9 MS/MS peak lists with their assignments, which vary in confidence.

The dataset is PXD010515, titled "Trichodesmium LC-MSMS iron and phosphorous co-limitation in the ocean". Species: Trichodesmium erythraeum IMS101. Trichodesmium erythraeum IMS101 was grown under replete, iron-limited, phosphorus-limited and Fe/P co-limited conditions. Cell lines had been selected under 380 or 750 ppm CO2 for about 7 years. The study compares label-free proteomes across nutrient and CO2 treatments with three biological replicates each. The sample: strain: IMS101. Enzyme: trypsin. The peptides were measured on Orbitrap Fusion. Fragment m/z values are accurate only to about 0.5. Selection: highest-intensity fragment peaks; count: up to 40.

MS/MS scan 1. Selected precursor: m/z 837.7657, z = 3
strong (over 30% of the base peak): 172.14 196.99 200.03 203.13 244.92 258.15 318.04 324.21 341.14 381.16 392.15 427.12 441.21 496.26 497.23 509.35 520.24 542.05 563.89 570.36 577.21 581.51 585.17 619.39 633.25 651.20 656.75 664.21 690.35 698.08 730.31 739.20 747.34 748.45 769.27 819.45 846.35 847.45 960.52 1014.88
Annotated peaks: 196.99 -> a2 | 392.15 -> y4 | 427.12 -> b4 | 520.24 -> y6 | 619.39 -> y7 | 747.34 -> y8 | 846.35 -> y9
First choice: [Gln->pyro-Glu]-QLSDDEIAQVIDEIIVQVGASSAK
Probability correct: 0.90

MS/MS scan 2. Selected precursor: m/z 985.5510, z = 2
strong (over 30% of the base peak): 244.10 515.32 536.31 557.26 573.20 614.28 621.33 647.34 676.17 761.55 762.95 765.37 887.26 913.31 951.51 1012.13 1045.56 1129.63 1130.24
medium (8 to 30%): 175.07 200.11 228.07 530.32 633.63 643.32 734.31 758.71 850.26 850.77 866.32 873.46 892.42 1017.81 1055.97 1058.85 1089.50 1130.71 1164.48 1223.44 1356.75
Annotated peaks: 244.10 -> y2 | 573.20 -> y5 | 614.28 -> b6 | 621.33 -> b12^2 | 1129.63 -> y11 | 1223.44 -> b12-18 | 1356.75 -> y13
First choice: VVTQGEVKPGFVGVLSEPK
Probability correct: 0.90

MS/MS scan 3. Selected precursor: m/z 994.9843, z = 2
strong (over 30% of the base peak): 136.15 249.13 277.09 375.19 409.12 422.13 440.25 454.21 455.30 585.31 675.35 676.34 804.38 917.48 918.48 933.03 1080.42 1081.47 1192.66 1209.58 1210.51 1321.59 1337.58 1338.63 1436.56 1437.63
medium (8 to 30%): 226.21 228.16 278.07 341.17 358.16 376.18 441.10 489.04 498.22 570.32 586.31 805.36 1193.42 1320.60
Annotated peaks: 136.15 -> imm Y | 249.13 -> a2 | 277.09 -> b2 | 358.16 -> y3-17 | 375.19 -> y3 | 422.13 -> b3-18 | 440.25 -> b3 | 441.10 -> b3 13C | 675.35 -> y6 | 804.38 -> y7 | 805.36 -> y7 13C | 917.48 -> y8 | 1080.42 -> y9 | 1209.58 -> y10 | 1210.51 -> y10 13C | 1320.60 -> y11-17 | 1337.58 -> y11 | 1338.63 -> y11 13C | 1436.56 -> y12
First choice: EFYLVQEYIEGQDISR
Probability correct: 0.99

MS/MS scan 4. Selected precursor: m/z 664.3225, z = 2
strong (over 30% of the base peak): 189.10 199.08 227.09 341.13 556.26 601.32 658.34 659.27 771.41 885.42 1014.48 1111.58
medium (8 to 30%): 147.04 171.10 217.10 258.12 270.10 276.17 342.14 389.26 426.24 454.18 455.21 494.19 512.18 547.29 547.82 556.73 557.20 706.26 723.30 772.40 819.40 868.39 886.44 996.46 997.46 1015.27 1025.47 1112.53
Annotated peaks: 147.04 -> y1 | 189.10 -> a2 | 199.08 -> b2-18 | 217.10 -> b2 | 258.12 -> y2-18 | 276.17 -> y2 | 389.26 -> y3 | 547.29 -> y10-18^2 | 556.26 -> y10^2 | 557.20 -> b5 | 601.32 -> y5 | 658.34 -> y6 | 659.27 -> y6 13C | 771.41 -> y7 | 772.40 -> y7 13C | 868.39 -> y8-17 | 885.42 -> y8 | 886.44 -> y8 13C | 996.46 -> y9-18 | 997.46 -> y9-17 | 1014.48 -> y9 | 1111.58 -> y10 | 1112.53 -> y10 13C
First choice: SEPENLGPDLEK
Probability correct: 0.99

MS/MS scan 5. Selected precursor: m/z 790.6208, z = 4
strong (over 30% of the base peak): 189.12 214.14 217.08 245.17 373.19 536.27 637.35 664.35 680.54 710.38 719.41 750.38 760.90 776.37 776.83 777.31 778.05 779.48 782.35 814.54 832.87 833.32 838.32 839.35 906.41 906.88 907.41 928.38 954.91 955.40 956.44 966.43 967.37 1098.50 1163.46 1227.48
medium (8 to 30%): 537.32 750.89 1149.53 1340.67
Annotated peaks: 189.12 -> a2 | 217.08 -> b2 | 373.19 -> y3 | 536.27 -> y4 | 537.32 -> y4 13C | 637.35 -> y16^3 | 664.35 -> y5 | 710.38 -> b6 | 776.83 -> y13^2 | 833.32 -> y14^2 | 838.32 -> b7 | 839.35 -> b7 13C | 906.88 -> y15^2 | 955.40 -> y16^2 | 966.43 -> b8 | 1149.53 -> y9
First choice: SEIENHQQPSTPFLDSEANNEQKYPTR
Probability correct: 0.90

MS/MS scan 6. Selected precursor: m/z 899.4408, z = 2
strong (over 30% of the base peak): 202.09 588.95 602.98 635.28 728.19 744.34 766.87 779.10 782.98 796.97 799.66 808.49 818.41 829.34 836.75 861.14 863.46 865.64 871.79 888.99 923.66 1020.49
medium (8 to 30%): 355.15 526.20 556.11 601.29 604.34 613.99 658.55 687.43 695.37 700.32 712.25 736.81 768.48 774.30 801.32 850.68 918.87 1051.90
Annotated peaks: 202.09 -> b2 | 658.55 -> b6 | 695.37 -> b12^2
First choice: SNLTIETEKEDEVYK
Probability correct: 0.90

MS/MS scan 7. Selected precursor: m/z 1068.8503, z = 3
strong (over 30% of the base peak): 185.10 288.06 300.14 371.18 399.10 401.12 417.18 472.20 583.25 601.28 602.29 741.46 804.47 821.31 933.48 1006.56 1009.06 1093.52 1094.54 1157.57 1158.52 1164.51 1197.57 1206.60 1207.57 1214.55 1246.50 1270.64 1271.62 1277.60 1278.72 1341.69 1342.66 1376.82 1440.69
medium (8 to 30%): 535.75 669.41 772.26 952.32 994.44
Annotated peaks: 185.10 -> b2 | 472.20 -> b5 | 535.75 -> y10^2 | 583.25 -> b6-18 | 601.28 -> b6 | 804.47 -> y8 | 821.31 -> y16^2 | 933.48 -> y9 | 1157.57 -> y11 | 1246.50 -> y23^2 | 1270.64 -> y12 | 1271.62 -> y12 13C | 1341.69 -> y13 | 1342.66 -> y13 13C | 1440.69 -> y14
First choice: IAETGEIVYNEETDEAVALSHEAGVIAM[Oxidation]AR
Probability correct: 0.90

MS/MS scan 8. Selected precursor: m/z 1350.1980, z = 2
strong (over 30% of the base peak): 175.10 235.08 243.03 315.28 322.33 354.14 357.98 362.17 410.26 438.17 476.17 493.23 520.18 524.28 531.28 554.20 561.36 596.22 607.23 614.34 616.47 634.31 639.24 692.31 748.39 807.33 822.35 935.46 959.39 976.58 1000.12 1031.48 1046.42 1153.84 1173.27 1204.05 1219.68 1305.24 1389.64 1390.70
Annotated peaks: 175.10 -> y1 | 322.33 -> y2 | 493.23 -> y4 | 1031.48 -> y9
First choice: FVENNGPAQLAGINAGDQLLAINGFR
Probability correct: 0.60

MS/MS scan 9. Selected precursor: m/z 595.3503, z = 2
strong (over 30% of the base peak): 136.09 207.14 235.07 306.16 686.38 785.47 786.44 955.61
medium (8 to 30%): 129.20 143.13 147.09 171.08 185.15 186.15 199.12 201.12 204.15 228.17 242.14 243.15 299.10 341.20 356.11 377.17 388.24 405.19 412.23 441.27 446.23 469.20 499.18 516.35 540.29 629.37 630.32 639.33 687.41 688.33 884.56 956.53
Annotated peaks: 147.09 -> y1 | 201.12 -> y2-17 | 207.14 -> a2 | 235.07 -> b2 | 306.16 -> b3 | 377.17 -> a4 | 388.24 -> y4 | 405.19 -> b4 | 499.18 -> y5-17 | 516.35 -> y5 | 629.37 -> y6 | 686.38 -> y7 | 687.41 -> y7 13C | 785.47 -> y8 | 786.44 -> y8 13C | 884.56 -> y9 | 955.61 -> y10 | 956.53 -> y10 13C
First choice: YAAVVGLQGLAK
Probability correct: 0.99